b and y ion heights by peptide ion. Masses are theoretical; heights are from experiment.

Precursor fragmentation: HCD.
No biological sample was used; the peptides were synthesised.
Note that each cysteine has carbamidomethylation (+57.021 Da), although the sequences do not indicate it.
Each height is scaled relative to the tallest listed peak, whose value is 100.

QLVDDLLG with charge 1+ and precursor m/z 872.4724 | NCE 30
242.150 100 b2
341.218 74 b3
456.245 61 b4
571.272 70 b5
684.356 65 b6
797.440 35 b7

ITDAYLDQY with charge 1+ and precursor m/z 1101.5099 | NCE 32
182.081 5 y1
215.139 25 b2
310.140 16 y2
330.166 95 b3
401.203 100 b4
425.167 8 y3
538.251 3 y4
564.266 66 b5
677.350 8 b6
701.314 3 y5
792.377 4 b7

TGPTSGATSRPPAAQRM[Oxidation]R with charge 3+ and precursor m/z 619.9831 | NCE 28
159.076 15 b2
175.119 9 y1
256.129 9 b3
357.177 9 b4
444.209 6 b5
471.751 15 y8 2+
593.317 24 y10 2+
643.841 27 y11 2+
679.359 21 y12 2+
707.870 100 y13 2+
751.386 91 y14 2+
801.910 45 y15 2+
842.415 12 b17 2+
850.436 27 y16 2+
878.947 9 y17 2+
916.448 9 b10

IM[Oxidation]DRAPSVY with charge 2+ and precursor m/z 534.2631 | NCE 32
182.081 86 y1
261.127 4 b2
281.150 15 y2
302.150 5 b5 2+
350.676 5 b6 2+
394.192 26 b7 2+
443.726 2 b8 2+
465.234 5 y4
532.255 8 b4
536.271 1 y5
603.292 26 b5
692.373 6 y6
700.345 1 b6
787.377 100 b7
807.400 28 y7
886.445 55 b8
954.435 23 y8

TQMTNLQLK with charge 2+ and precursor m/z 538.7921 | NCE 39
147.113 29 y1
230.114 100 b2
260.197 31 y2
361.154 5 b3
388.255 25 y3
501.340 24 y4
615.382 20 y5
689.329 1 b6
716.430 33 y6
847.471 37 y7